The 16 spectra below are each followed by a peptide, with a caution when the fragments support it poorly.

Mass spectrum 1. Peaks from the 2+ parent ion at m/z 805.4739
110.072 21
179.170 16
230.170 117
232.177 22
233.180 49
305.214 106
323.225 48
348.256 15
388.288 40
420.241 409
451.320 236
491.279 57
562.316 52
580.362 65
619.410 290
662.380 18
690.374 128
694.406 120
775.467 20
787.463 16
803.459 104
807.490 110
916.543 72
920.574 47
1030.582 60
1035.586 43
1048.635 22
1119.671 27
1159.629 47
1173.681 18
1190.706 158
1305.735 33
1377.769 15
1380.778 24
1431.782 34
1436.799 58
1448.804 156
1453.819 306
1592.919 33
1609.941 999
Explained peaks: {"y1 +K[TMTpro]": 451.320, "y2 +E": 580.362, "y3 +N": 694.406, "y4 +L": 807.490, "y5 +I": 920.574, "y6 +Q": 1048.635, "y7 +A": 1119.671, "y8 +A": 1190.706, "b1 +[TMTpro]-N[Deamidated]": 420.241, "b2 +A": 491.279, "b3 +A": 562.316, "b4 +Q": 690.374, "b5 +I": 803.459, "b6 +L": 916.543, "b7 +N": 1030.582, "b8 +E": 1159.629, "y8-17": 1173.681, "a4": 662.380, "a5": 775.467, "prec": 1609.941, "intact tag": 305.214}
Likeliest peptide: [TMTpro]-N[Deamidated]AAQILNEK[TMTpro]
Chance of being right: 99%
Close rivals: -
Formula: C58[13C]14H122N14[15N]4O22
Calculated mass: 1608.9332 Da
Share of listed intensity explained: 68%
Cleavages seen: 8 of 8
Precursor neutral mass: 1608.933 Da

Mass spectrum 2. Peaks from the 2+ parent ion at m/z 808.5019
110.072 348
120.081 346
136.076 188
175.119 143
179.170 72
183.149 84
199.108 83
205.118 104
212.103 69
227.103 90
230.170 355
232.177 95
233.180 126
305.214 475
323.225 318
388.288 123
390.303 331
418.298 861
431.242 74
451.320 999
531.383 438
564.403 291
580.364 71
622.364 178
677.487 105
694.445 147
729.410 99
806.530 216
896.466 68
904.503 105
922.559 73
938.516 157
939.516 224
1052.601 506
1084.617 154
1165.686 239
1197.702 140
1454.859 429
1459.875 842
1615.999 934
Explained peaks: {"y1 +K[TMTpro]": 451.320, "y2 +I": 564.403, "y3 +L": 677.487, "y4 +E": 806.530, "y6 +YD": 1084.617, "y7 +L": 1197.702, "b1 +[TMTpro]-L": 418.298, "b2 +L": 531.383, "b3 +Y": 694.445, "b5 +DE": 938.516, "a1": 390.303, "imm. Y": 136.076, "intact tag": 305.214, "b5 M+1": 939.516}
Likeliest peptide: [TMTpro]-LLYDELIK[TMTpro] with an M+1 precursor
Chance of being right: 99%
Close rivals: -
Formula: C64[13C]14H129N11[15N]4O20
Calculated mass: 1613.9889 Da
Share of listed intensity explained: 44%
Cleavages seen: 7 of 7
Precursor neutral mass: 1614.989 Da (M+1 peak)

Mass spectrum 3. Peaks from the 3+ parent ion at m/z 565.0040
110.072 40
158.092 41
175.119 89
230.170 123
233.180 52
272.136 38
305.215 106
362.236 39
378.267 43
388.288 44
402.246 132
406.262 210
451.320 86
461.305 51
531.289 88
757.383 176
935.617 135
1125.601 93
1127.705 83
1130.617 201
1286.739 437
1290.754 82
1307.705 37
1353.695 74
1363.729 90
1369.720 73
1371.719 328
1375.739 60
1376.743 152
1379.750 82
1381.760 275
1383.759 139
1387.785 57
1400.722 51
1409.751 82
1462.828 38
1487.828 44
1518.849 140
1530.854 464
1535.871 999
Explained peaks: {"y1 +R": 175.119, "y4 +LGG": 402.246, "y5 +E": 531.289, "y7 +PE": 757.383, "y9 +PK[TMTpro]": 1286.739, "b1 +[TMTpro]-T": 406.262, "b3 +PK[TMTpro]": 935.617, "b6 +PEE": 1290.754, "y1-17": 158.092, "y3-17": 272.136, "a1": 378.267, "intact tag": 305.215}
Likeliest peptide: [TMTpro]-TPK[TMTpro]PEELGGR with an M+1 precursor
Chance of being right: 99%
Close rivals: -
Formula: C62[13C]14H128N16[15N]4O22
Calculated mass: 1690.9863 Da
Share of listed intensity explained: 28%
Cleavages seen: 5 of 9
Precursor neutral mass: 1691.990 Da (M+1 peak)

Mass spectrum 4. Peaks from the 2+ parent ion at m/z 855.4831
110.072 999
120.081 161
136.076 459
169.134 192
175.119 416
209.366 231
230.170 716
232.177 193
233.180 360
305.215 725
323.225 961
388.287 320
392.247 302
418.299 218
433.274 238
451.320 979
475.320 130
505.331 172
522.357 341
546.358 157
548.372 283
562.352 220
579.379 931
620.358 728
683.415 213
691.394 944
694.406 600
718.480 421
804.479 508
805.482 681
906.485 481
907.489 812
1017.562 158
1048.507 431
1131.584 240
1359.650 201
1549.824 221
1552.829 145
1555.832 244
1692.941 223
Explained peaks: {"y1 +K[TMTpro]": 451.320, "y2 +Q": 579.379, "y3 +N[Deamidated]": 694.406, "y5 +PD": 906.485, "b1 +[TMTpro]-S": 392.247, "b2 +I": 505.331, "b3 +D": 620.358, "b4 +A": 691.394, "b5 +I": 804.479, "b8 +PDN[Deamidated]": 1131.584, "y2-17": 562.352, "intact tag": 305.215}
Likeliest peptide: [TMTpro]-SIDAIPDN[Deamidated]QK[TMTpro]
Chance of being right: 99%
Close rivals: -
Formula: C62[13C]14H126N14[15N]4O25
Calculated mass: 1708.9493 Da
Share of listed intensity explained: 40%
Cleavages seen: 8 of 9
Precursor neutral mass: 1708.952 Da

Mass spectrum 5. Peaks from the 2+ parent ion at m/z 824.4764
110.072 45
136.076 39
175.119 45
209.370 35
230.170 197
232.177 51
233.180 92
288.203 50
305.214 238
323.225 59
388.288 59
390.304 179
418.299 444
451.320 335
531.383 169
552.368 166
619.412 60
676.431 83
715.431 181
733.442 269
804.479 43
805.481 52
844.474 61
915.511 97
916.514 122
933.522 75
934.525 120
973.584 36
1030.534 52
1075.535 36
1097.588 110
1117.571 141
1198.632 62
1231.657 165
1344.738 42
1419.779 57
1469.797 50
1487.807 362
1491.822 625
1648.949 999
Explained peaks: {"y1 +K[TMTpro]": 451.320, "y2 +T": 552.368, "y3 +Y": 715.431, "y4 +E": 844.474, "y5 +A": 915.511, "y6 +N[Deamidated]": 1030.534, "y7 +S": 1117.571, "b1 +[TMTpro]-I": 418.299, "b2 +I": 531.383, "b4 +SN[Deamidated]": 733.442, "b5 +A": 804.479, "b6 +E": 933.522, "a1": 390.304, "imm. Y": 136.076, "intact tag": 305.214}
Likeliest peptide: [TMTpro]-IISN[Deamidated]AEYTK[TMTpro]
Chance of being right: 99%
Close rivals: -
Formula: C62[13C]14H124N12[15N]4O23
Calculated mass: 1646.9376 Da
Share of listed intensity explained: 41%
Cleavages seen: 8 of 8
Precursor neutral mass: 1646.938 Da

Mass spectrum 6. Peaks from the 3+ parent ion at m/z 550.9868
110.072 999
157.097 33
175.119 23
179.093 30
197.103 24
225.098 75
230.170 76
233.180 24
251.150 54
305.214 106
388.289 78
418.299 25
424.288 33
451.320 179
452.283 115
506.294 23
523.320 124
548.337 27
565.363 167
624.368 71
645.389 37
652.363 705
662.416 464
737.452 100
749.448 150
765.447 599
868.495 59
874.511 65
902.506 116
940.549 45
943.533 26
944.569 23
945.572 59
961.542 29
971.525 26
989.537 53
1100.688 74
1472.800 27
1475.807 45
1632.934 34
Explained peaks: {"y1 +K[TMTpro]": 451.320, "y2 +N": 565.363, "y3 +P": 662.416, "y4 +S": 749.448, "b1 +[TMTpro]-F": 452.283, "b2 +A": 523.320, "b3 +E": 652.363, "b4 +L": 765.447, "b5 +H": 902.506, "b6 +S": 989.537, "y2-17": 548.337, "y3-17": 645.389, "y5-18": 868.495, "b6-18": 971.525, "a1": 424.288, "a3": 624.368, "a4": 737.452, "a5": 874.511, "a6": 961.542, "internal-HS-28": 197.103, "internal-HS": 225.098, "internal-LH": 251.150, "imm. H": 110.072, "intact tag": 305.214}
Likeliest peptide: [TMTpro]-FAELHSPNK[TMTpro]
Chance of being right: 99%
Close rivals: -
Formula: C63[13C]14H121N15[15N]4O20
Calculated mass: 1649.9386 Da
Share of listed intensity explained: 87%
Cleavages seen: 8 of 8
Precursor neutral mass: 1649.939 Da

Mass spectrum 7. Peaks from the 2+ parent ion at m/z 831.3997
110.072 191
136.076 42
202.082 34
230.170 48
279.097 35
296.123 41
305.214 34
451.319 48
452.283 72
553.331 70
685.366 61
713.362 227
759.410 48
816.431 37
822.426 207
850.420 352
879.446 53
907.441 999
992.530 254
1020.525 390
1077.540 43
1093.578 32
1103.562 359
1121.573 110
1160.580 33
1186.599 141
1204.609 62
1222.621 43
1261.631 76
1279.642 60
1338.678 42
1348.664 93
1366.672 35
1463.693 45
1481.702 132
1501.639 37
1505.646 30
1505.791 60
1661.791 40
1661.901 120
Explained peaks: {"y2 +NY": 296.123, "b1 +[TMTpro]-F": 452.283, "b2 +T": 553.331, "b3 +C[Carbamidomethyl]": 713.362, "b4 +H": 850.420, "b5 +G": 907.441, "b6 +L": 1020.525, "b7 +T": 1121.573, "b8 +T": 1222.621, "b9 +G": 1279.642, "b10 +S": 1366.672, "y2-17": 279.097, "b7-18": 1103.562, "b8-18": 1204.609, "b9-18": 1261.631, "b10-18": 1348.664, "b11-17": 1463.693, "a3": 685.366, "a4": 822.426, "a5": 879.446, "a6": 992.530, "a7": 1093.578, "a10": 1338.678, "prec": 1661.791, "internal-SN": 202.082, "imm. H": 110.072, "imm. Y": 136.076, "intact tag": 305.214}
Likeliest peptide: [TMTpro]-FTC[Carbamidomethyl]HGLTTGSNY
Chance of being right: 99%
Close rivals: -
Formula: C66[13C]7H109N17[15N]2O23S
Calculated mass: 1660.7840 Da
Share of listed intensity explained: 84%
Cleavages seen: 10 of 11
Precursor neutral mass: 1660.785 Da

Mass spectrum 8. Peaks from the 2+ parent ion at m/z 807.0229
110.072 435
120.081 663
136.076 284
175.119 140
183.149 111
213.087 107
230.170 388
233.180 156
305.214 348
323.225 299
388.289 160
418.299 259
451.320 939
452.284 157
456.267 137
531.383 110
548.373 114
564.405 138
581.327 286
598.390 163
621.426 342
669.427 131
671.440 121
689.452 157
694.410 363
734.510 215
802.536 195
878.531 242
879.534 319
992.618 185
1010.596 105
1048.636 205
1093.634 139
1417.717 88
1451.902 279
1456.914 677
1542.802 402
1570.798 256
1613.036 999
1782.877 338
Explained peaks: {"y1 +K[TMTpro]": 451.320, "y2 +L": 564.405, "y3 +G": 621.426, "y4 +L": 734.510, "b1 +[TMTpro]-F": 452.284, "b2 +E": 581.327, "b3 +L": 694.410, "b5 +LA": 878.531, "b7 +LG": 1048.636, "imm. F": 120.081, "intact tag": 305.214, "b5 M+1": 879.534}
Likeliest peptide: [TMTpro]-FELLALGLK[TMTpro] with an M+1 precursor
Chance of being right: 99%
Close rivals: -
Formula: C65[13C]14H132N12[15N]4O18
Calculated mass: 1611.0257 Da
Share of listed intensity explained: 38%
Cleavages seen: 7 of 8
Precursor neutral mass: 1612.031 Da (M+1 peak)

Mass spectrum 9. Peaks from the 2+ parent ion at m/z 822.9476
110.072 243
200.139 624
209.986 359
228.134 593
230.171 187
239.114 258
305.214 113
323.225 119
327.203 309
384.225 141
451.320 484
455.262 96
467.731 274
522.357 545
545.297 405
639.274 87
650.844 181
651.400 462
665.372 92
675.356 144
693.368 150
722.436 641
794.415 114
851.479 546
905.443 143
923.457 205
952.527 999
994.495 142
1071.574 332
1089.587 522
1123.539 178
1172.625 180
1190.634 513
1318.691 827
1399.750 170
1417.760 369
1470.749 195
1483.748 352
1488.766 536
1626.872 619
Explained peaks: {"y1 +K[TMTpro]": 451.320, "y2 +A": 522.357, "y3 +E": 651.400, "y4 +A": 722.436, "y5 +E": 851.479, "y6 +T": 952.527, "y7 +H": 1089.587, "y7^2": 545.297, "y8 +T": 1190.634, "y10 +GA": 1318.691, "y11 +V": 1417.760, "b2 +NL": 228.134, "b3 +V": 327.203, "b4 +G": 384.225, "b5 +A": 455.262, "b7 +TH": 693.368, "b8 +T": 794.415, "b9 +E": 923.457, "b10 +A": 994.495, "b11 +E": 1123.539, "y7-18": 1071.574, "y8-18": 1172.625, "y10-18^2": 650.844, "y11-18": 1399.750, "b7-18": 675.356, "b9-18": 905.443, "a2": 200.139, "a7": 665.372, "internal-TH": 239.114, "imm. H": 110.072, "intact tag": 305.214}
Likeliest peptide: NLVGATHTEAEAK[TMTpro]
Chance of being right: 99%
Close rivals: -
Formula: C64[13C]7H118N18[15N]2O24
Calculated mass: 1643.8803 Da
Share of listed intensity explained: 80%
Cleavages seen: 11 of 12
Precursor neutral mass: 1643.881 Da

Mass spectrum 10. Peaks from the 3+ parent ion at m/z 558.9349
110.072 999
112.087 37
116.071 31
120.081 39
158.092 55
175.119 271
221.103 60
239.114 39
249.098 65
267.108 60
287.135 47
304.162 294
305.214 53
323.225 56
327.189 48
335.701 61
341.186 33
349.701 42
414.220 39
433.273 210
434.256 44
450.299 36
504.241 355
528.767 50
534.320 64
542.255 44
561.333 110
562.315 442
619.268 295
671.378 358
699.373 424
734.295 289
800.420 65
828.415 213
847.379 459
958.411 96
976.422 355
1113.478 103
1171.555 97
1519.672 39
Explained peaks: {"y1 +R": 175.119, "y2 +E": 304.162, "y4 +AE": 504.241, "y5 +D": 619.268, "y6 +D": 734.295, "y7 +L": 847.379, "y8 +E": 976.422, "y9 +H": 1113.478, "b1 +[TMTpro]-Q": 433.273, "b2 +Q[Deamidated]": 562.315, "b3 +H": 699.373, "b4 +E": 828.415, "b6^2 +LD": 528.767, "b7 +D": 1171.555, "y1-17": 158.092, "y2-17": 287.135, "y8-18": 958.411, "b3-18^2": 341.186, "a2": 534.320, "a3": 671.378, "a4": 800.420, "internal-Q[Deamidated]H-28": 239.114, "internal-Q[Deamidated]H": 267.108, "imm. H": 110.072, "imm. R-17": 112.087, "intact tag": 305.214}
Likeliest peptide: [TMTpro]-QQ[Deamidated]HELDDAEER
Chance of being right: 70%
Close rivals: [TMTpro]-Q[Deamidated]QHELDDAEER, probability 25%
The peaks do not settle the modification site.
Precursor neutral mass: 1673.783 Da

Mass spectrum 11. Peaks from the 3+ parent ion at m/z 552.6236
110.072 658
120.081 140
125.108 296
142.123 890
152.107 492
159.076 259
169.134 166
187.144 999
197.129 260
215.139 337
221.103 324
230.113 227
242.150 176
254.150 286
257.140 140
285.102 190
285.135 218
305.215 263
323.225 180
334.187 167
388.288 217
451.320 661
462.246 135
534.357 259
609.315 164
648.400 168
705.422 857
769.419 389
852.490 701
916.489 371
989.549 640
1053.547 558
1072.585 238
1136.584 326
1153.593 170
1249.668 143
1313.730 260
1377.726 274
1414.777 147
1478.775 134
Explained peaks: {"y1 +K[TMTpro]": 451.320, "y4 +GNM[Oxidation]": 769.419, "b2 +LT": 215.139, "y2-64": 534.357, "y3-64": 648.400, "y4-64": 705.422, "y7-64": 1136.584, "y8-64": 1249.668, "y10-64": 1377.726, "y11-64": 1478.775, "b2-18": 197.129, "b3-18": 254.150, "a2": 187.144, "internal-TGA": 230.113, "internal-GAI": 242.150, "imm. H": 110.072, "intact tag": 305.215}
Likeliest peptide: LTGAIMHYGNM[Oxidation]K[TMTpro]
Chance of being right: 50%
Close rivals: LTGAIM[Oxidation]HYGNMK[TMTpro], probability 20%
The peaks do not settle the modification site.
Precursor neutral mass: 1654.849 Da

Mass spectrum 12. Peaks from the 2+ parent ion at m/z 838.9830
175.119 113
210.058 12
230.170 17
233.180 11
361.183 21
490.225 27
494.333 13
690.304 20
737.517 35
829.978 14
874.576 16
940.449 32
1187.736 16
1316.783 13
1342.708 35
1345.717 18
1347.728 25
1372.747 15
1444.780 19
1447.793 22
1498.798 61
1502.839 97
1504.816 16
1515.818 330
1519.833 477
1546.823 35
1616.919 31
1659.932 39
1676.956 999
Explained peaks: {"y1 +R": 175.119, "y3 +AD": 361.183, "y4 +E": 490.225, "y6 +AE": 690.304, "y8 +HI": 940.449, "b1 +[TMTpro]-K[TMTpro]": 737.517, "b2 +H": 874.576, "b5 +IAE": 1187.736, "b6 +E": 1316.783, "b8 +AD": 1502.839, "prec-18^2": 829.978, "prec": 1676.956}
Likeliest peptide: [TMTpro]-K[TMTpro]HIAEEADR
Chance of being right: 99%
Close rivals: -
Formula: C60[13C]14H123N17[15N]4O22
Calculated mass: 1675.9503 Da
Share of listed intensity explained: 54%
Cleavages seen: 6 of 8
Precursor neutral mass: 1675.951 Da

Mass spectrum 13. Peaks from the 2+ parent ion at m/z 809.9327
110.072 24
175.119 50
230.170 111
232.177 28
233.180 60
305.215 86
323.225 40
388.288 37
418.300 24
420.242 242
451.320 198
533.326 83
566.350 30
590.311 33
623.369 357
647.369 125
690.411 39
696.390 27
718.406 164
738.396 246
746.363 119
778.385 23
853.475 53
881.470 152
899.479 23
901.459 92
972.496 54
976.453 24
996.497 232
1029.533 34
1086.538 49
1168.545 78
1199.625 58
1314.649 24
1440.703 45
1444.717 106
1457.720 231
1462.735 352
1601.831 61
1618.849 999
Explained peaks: {"y1 +K[TMTpro]": 451.320, "y2 +D": 566.350, "y3 +G": 623.369, "y4 +N[Deamidated]": 738.396, "y5 +Y": 901.459, "y6 +A": 972.496, "y7 +N": 1086.538, "y8 +I": 1199.625, "b1 +[TMTpro]-D": 420.242, "b2 +I": 533.326, "b3 +N": 647.369, "b4 +A": 718.406, "b5 +Y": 881.470, "b6 +N[Deamidated]": 996.497, "b8 +GD": 1168.545, "a4": 690.411, "a5": 853.475, "prec": 1618.849, "intact tag": 305.215}
Likeliest peptide: [TMTpro]-DINAYN[Deamidated]GDK[TMTpro]
Chance of being right: 99%
Close rivals: -
Formula: C58[13C]14H113N13[15N]4O24
Calculated mass: 1617.8495 Da
Share of listed intensity explained: 69%
Cleavages seen: 8 of 8
Precursor neutral mass: 1617.851 Da

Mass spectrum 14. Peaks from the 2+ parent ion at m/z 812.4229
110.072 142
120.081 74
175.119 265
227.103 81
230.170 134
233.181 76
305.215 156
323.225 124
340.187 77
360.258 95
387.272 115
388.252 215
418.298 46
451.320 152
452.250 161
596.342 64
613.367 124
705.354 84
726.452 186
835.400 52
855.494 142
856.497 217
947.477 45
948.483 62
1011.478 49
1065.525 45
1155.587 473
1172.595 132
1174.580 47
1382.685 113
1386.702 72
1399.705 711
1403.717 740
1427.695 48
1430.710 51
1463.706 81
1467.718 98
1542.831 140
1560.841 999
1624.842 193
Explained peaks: {"y1 +R": 175.119, "y3 +IV": 387.272, "y5 +PE": 613.367, "y6 +L": 726.452, "y7 +E": 855.494, "y9 +W[Oxidation]D": 1172.595, "b1 +[TMTpro]-M[Oxidation]": 452.250, "b5": 1011.478, "y5-17": 596.342, "b3-64": 705.354, "b5-64": 947.477, "internal-ELP": 340.187, "intact tag": 305.215}
Likeliest peptide: [TMTpro]-M[Oxidation]W[Oxidation]DELPEIVR
Chance of being right: 75%
Close rivals: -
Precursor neutral mass: 1622.831 Da

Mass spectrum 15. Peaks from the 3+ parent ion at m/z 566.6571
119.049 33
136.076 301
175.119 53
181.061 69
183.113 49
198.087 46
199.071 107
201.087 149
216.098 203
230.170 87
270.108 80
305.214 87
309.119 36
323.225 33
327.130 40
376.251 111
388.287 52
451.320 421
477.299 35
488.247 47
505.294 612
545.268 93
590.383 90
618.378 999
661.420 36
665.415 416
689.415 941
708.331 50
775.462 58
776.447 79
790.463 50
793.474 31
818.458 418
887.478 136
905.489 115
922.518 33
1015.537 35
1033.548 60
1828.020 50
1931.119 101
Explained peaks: {"y1 +K[TMTpro]": 451.320, "y3 +VN[Deamidated]": 665.415, "y4 +Q": 793.474, "b1 +[TMTpro]-A": 376.251, "b2 +E": 505.294, "b3 +I": 618.378, "b4 +A": 689.415, "b5 +E": 818.458, "b6 +S": 905.489, "b7 +Q": 1033.548, "y4-18": 775.462, "y4-17": 776.447, "b6-18": 887.478, "b7-18": 1015.537, "a2": 477.299, "a3": 590.383, "a4": 661.420, "a5": 790.463, "internal-SQ-18": 198.087, "internal-AE": 201.087, "internal-SQ": 216.098, "intact tag": 305.214}
Likeliest peptide: [TMTpro]-AEIAESQVN[Deamidated]K[TMTpro]
Chance of being right: 98%
Close rivals: -
Formula: C61[13C]14H126N14[15N]4O25
Calculated mass: 1696.9493 Da
Share of listed intensity explained: 80%
Cleavages seen: 8 of 9
Precursor neutral mass: 1696.949 Da

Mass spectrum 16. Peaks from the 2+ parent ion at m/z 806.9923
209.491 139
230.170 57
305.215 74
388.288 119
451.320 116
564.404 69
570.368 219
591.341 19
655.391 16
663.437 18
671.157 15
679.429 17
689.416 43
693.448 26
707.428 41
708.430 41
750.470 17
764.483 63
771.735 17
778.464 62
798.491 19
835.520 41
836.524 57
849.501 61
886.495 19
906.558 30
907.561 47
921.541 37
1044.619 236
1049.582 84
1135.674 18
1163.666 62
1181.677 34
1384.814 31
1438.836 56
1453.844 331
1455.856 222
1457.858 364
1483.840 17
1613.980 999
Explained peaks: {"y1 +K[TMTpro]": 451.320, "y2 +I": 564.404, "y3 +E": 693.448, "y4 +A": 764.483, "y5 +A": 835.520, "y6 +A": 906.558, "b2 +K[TMTpro]H": 570.368, "b3 +H": 707.428, "b4 +A": 778.464, "b5 +A": 849.501, "b7 +AE": 1049.582, "b3-18": 689.416, "a3": 679.429, "a4": 750.470, "intact tag": 305.215}
Likeliest peptide: K[TMTpro]HHAAAEIK[TMTpro]
Chance of being right: 90%
Close rivals: [TMTpro]-KHHAAAEIK[TMTpro], probability 5%
The peaks do not settle the modification site.
Formula: C60[13C]14H123N17[15N]4O18
Calculated mass: 1611.9706 Da
Share of listed intensity explained: 24%
Cleavages seen: 7 of 8
Precursor neutral mass: 1611.970 Da

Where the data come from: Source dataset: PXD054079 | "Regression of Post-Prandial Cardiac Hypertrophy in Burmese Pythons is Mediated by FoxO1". The specimen is from Python bivittatus. Protein digestion was performed with trypsin. Mass spectrometer: Q Exactive HF-X. The software merged each recognised isotope cluster into one peak at charge 1.